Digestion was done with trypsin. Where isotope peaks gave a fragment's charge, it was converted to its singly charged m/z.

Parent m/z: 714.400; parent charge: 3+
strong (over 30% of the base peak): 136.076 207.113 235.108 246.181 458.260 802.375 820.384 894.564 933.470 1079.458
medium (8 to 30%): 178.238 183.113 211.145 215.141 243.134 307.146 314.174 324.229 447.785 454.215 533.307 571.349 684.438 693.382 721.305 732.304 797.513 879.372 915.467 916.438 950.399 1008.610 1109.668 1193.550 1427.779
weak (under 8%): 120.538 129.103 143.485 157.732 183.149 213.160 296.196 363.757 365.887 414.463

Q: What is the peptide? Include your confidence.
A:
  QYKGDEVIVTNPLLLPDVK (prob. 99%)

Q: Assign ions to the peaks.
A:
y1-H2O	129.103
imm(Y)	136.076
internal PL-CO	183.149
internal PL	211.145
internal VI	213.160
y2	246.181
internal PLL	324.229
y8 2+	447.785
y4	458.260
y5	571.349
y6	684.438
b6	721.305
y7	797.513
b7-H2O	802.375
b7	820.384
y8	894.564
b8-H2O	915.467
b8-NH3	916.438
b8	933.470
y9	1008.610
y10	1109.668

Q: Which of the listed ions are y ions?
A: y2, y4, y5, y6, y7, y8, y9 and y10.

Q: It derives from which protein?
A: Translation factor GUF1 homolog, mitochondrial (LOC113492169, A0A7E5VAK0, Trichoplusia ni), residues 419 to 437.